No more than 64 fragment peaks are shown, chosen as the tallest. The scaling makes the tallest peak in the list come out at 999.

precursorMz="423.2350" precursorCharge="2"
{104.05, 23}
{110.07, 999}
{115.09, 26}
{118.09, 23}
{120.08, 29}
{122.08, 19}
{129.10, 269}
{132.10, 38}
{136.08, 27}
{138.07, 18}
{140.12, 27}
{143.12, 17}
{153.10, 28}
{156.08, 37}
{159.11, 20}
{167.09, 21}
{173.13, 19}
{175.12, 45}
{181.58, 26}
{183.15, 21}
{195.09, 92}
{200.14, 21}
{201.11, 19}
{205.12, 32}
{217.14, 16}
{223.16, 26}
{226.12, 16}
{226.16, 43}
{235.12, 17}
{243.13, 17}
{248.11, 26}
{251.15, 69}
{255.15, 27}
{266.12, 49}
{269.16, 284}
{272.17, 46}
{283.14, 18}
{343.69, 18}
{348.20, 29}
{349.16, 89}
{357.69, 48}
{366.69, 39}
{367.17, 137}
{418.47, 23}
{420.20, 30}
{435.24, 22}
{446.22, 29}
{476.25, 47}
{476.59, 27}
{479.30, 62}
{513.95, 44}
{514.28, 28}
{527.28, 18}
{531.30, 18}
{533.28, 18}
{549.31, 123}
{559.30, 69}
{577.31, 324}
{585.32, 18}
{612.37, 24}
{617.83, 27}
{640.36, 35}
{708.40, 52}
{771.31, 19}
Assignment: HGATPLHL
Chance of being right: 90%
Runners-up: HQTPLHL (5%)
Error: -0.1 ppm; Backbone bonds with an ion: 6 of 7; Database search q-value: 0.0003; Protein: Ankyrin repeat domain-containing protein 27 (ANKRD27, Q96NW4); Position in protein: 495-502
Annotated peaks, assuming the first:
110.07  imm. H
132.10  y1
167.09  a2
195.09  b2
248.11  b3-H2O
251.15  y2-H2O
266.12  b3
269.16  y2
348.20  int(PLH)
349.16  b4-H2O
357.69  b7²⁺
367.17  b4
446.22  b5-H2O
479.30  y4
549.31  a6
559.30  b6-H2O
577.31  b6
708.40  y7

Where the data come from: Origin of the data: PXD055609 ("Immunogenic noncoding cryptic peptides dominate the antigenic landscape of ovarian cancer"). The sample derives from Homo sapiens. Tumor tissue or ascites cells lysed in detergent buffer, precleared on Protein A-Sepharose, HLA class I-peptide complexes immunoaffinity-enriched, peptides eluted with 1% TFA and C18 stage-tip purified; LC-MS/MS on Orbitrap Eclipse, searched against RNA-seq-derived noncoding database. The sample: clinical group: metastatic ovarian cancer; extract: HLA class I immunopeptidome. There was no protease digestion in this experiment. Fragmentation: HCD; instrument: Orbitrap Eclipse.